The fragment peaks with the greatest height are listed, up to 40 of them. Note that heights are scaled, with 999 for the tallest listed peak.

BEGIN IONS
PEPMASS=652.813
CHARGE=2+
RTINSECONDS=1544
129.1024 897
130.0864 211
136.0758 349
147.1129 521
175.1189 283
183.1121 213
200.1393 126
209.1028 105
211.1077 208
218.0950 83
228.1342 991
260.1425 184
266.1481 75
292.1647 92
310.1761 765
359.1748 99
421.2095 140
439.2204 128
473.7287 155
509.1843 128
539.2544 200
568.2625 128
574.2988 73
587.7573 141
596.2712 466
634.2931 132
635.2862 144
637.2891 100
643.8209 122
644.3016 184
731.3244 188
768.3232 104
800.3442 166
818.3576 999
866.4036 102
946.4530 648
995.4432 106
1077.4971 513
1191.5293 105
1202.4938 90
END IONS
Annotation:
  147.1129 y1 +K
  310.1761 y2 +Y
  439.2204 y3 +E
  568.2625 y4 +E
  731.3244 y5 +Y
  818.3576 y6 +S
  946.4530 y7 +K
  473.7287 y7^2
  1077.4971 y8 +M
  539.2544 y8^2
  1191.5293 y9 +N
  596.2712 y9^2
  228.1342 b2 +LN
  359.1748 b3 +M
  574.2988 b5 +KS
  866.4036 b7 +YE
  995.4432 b8 +E
  129.1024 y1-H2O
  130.0864 y1-NH3
  292.1647 y2-H2O
  421.2095 y3-H2O
  800.3442 y6-H2O
  587.7573 y9-NH3^2
  211.1077 b2-NH3
  200.1393 a2
  644.3016 prec-NH3^2
  260.1425 internal MK
  509.1843 internal SYEE
  136.0758 imm(Y)
Hits: {"LNMKSYEEYK": "near certain"}
Mods: none
Calculated mass: 1303.6118 Da
Measured neutral mass: 1303.611 Da
Order not fixed by the main ion series: none

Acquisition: Fragmentation mode: HCD. Source: synthetic peptides.